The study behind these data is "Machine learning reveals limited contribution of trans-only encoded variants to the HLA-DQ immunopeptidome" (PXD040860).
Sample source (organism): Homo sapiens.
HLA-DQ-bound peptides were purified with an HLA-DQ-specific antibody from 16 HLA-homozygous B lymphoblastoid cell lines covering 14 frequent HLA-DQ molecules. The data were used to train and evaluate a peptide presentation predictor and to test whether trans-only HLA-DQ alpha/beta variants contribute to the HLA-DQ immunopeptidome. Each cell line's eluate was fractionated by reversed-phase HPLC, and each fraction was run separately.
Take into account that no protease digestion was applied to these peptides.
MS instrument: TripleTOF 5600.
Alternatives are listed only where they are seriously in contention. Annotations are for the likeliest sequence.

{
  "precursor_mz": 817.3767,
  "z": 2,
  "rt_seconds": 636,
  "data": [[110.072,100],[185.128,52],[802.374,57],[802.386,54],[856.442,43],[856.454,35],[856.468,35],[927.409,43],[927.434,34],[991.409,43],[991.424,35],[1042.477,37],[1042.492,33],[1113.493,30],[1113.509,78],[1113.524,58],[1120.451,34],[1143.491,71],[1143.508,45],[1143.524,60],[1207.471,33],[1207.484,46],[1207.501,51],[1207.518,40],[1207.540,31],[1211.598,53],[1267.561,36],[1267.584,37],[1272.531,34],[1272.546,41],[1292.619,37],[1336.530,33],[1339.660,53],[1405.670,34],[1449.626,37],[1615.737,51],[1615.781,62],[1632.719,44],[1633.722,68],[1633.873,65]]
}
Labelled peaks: 991.41 y8, 1120.45 y9 +E, 1207.48 y10 +S, 1336.53 y11 +E, 1449.63 y12 +L, 185.13 b2 +IA, 856.45 b8, 1211.60 b11 +PEE, 1339.66 b12 +Q, 927.41 y8-CH4SO, 1143.49 y10-CH4SO, 1272.53 y11-CH4SO
Call: IALESEGRPEEQM[Oxidation]E
P(correct): 0.99
Molecular formula: C66H108N18O28S
Theoretical neutral mass: 1632.7301 Da
Matched intensity: 29%
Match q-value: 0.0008
Protein's organism: Homo sapiens
Neutral mass: 1632.739 Da
Order taken from the database: I1-A2, G7-R8, P9-E11, M13-E14